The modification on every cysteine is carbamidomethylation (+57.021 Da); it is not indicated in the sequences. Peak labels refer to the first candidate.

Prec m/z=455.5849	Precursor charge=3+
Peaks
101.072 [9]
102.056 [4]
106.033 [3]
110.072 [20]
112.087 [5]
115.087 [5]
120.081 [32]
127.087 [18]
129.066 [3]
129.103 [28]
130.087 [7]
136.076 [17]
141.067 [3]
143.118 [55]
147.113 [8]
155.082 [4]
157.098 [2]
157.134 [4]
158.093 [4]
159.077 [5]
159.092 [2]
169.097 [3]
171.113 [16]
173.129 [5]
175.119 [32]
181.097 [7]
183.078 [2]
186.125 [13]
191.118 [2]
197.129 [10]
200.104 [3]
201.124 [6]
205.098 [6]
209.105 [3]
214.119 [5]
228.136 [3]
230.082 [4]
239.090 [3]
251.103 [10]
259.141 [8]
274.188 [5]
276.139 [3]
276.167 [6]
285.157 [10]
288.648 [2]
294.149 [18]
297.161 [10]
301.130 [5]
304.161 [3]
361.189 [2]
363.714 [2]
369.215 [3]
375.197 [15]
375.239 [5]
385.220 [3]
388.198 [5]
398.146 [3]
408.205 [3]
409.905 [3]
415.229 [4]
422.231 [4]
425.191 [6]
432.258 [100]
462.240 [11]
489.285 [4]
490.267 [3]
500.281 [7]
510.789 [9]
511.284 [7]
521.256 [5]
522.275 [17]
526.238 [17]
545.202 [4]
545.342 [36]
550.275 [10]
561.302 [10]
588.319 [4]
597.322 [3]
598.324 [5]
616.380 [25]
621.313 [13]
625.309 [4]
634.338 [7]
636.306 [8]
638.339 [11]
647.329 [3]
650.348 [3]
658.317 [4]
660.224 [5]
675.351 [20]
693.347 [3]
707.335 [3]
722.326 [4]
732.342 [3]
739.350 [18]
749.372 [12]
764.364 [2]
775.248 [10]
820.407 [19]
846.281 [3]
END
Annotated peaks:
mz,ion
175.12,y1
276.17,y2
375.24,y3
432.26,y4
545.34,y5
616.38,y6
214.12,b3
550.28,b6
621.31,b7
749.37,b8
820.41,b9
158.09,y1-NH3
259.14,y2-NH3
415.23,y4-NH3
363.71,y7-H2O^2
732.34,b8-NH3
186.13,a3
285.16,internal-GVQ
101.07,imm Q
110.07,imm H
112.09,imm R-NH3
First choice: GGVQHAAQALGVTR (99%)
Mods: none; Precursor error: +0.6 ppm; Matched intensity: 37%; Cleavages seen: 9 of 13; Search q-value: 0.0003; Taxon: Enterobacter cloacae; Neutral mass: 1363.733 Da; Order taken from the database: G1-V3, Q4-A6

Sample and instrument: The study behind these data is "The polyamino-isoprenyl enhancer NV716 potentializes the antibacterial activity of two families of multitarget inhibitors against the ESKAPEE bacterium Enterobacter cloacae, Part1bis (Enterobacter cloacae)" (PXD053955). The sample was prepared from Enterobacter cloacae. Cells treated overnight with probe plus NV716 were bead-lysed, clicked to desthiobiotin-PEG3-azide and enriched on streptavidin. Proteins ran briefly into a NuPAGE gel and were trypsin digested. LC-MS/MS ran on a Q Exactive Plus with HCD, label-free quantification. Experimental condition: strain: ATCC 23355; material: cell lysate; extract: streptavidin enrichment of click-labelled proteins. The protease here was trypsin. Acquisition instrument: Q Exactive Plus. The software merged each recognised isotope cluster into one peak at charge 1.